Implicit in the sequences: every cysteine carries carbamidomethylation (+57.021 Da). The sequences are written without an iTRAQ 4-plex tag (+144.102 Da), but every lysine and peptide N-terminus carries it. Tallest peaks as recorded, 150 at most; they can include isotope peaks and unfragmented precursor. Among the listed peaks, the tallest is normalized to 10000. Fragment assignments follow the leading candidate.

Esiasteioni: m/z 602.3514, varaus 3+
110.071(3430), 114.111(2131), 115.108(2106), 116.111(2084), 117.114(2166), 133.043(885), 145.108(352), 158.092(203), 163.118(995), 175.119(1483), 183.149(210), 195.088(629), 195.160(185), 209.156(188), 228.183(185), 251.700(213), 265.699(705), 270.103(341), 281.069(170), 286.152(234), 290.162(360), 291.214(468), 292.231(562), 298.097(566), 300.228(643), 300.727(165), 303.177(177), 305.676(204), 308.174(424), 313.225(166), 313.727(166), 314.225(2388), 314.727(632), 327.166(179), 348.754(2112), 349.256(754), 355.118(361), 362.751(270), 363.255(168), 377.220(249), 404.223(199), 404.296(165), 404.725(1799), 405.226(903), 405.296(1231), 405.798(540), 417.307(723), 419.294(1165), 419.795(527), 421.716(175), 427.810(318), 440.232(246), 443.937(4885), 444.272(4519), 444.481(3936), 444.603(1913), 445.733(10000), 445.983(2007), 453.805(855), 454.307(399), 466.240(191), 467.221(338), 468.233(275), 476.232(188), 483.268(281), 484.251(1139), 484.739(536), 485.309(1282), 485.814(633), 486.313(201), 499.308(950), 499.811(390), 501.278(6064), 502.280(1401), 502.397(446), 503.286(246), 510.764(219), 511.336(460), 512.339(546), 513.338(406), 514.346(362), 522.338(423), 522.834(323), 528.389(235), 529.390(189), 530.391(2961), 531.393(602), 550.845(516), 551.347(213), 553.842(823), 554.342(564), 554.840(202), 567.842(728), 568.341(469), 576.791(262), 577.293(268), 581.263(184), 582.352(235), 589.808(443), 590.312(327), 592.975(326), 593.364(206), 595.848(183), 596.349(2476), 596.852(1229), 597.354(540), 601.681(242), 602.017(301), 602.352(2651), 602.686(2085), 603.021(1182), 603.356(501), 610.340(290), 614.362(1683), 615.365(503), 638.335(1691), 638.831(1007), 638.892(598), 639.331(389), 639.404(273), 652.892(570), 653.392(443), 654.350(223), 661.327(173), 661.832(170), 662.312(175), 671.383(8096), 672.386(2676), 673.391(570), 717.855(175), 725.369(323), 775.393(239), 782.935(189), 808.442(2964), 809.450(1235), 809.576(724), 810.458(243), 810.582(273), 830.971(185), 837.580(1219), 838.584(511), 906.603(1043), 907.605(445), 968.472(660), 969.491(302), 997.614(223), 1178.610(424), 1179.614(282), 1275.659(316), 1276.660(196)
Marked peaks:
mz,ion
175.119,y1 +R
303.177,y2 +Q
404.223,y3 +T
501.278,y4 +P
614.362,y5 +L
671.383,y6 +G
808.442,y7 +H
404.725,y7++
968.472,y8 +C
484.739,y8++
1178.610,y10 +PL
589.808,y10++
1275.659,y11 +P
638.335,y11++
417.307,b1 +K
209.156,b1++
530.391,b2 +L
265.699,b2++
314.225,b3++ +P
362.751,b4++ +P
837.580,b5 +L
419.294,b5++
997.614,b6 +C
499.308,b6++
567.842,b7++ +H
596.349,b8++ +G
652.892,b9++ +L
158.092,y1-NH3
286.152,y2-NH3
483.268,y4-H2O
484.251,y4-NH3
654.350,y6-NH3
476.232,y8-NH3++
502.397,a2
809.576,a5
602.352,p+++
195.088,internal HG
270.103,internal CH-CO
298.097,internal CH
308.174,internal HGL
327.166,internal PTQ
355.118,internal CHG
405.226,internal HGLP
468.233,internal PPLC
662.312,internal PPLCHG
110.071,H immonium
133.043,C(cam) immonium
145.108,whole tag
114.111,reporter
115.108,reporter
116.111,reporter
117.114,reporter
314.727,b3++ M+1
363.255,b4++ M+1
419.795,b5++ M+1
499.811,b6++ M+1
502.280,y4 M+1
503.286,y4 M+2
531.393,b2 M+1
568.341,b7++ M+1
590.312,y10++ M+1
596.852,b8++ M+1
597.354,b8++ M+2
602.686,p+++ M+1
603.021,p+++ M+2
603.356,p+++ M+3
615.365,y5 M+1
638.831,y11++ M+1
639.331,y11++ M+2
653.392,b9++ M+1
672.386,y6 M+1
673.391,y6 M+2
809.450,y7 M+1
810.458,y7 M+2
810.582,a5 M+1
838.584,b5 M+1
969.491,y8 M+1
1179.614,y10 M+1
1276.660,y11 M+1
Leading candidate: KLPPLCHGLPTQR (very strong)
PTMs: only the fixed ones
Precursor mass error: -3.4 ppm
Intensity explained: 61%
Bonds covered: 12 of 12
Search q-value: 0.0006
From protein: Thioredoxin-related transmembrane protein 2 (TMX2, Q9Y320)
Protein positions: 41-53
Taxon: Homo sapiens

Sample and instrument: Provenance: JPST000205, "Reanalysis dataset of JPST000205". The analysed material came from Homo sapiens. Conditions of this sample: strain: HCT116; material: cells; health: colorectal cancer; itraq mix: metastatic clone (116, 117) vs non-metastatic parent clone (114, 115). Enzyme: trypsin. Data acquired on LTQ Orbitrap Velos.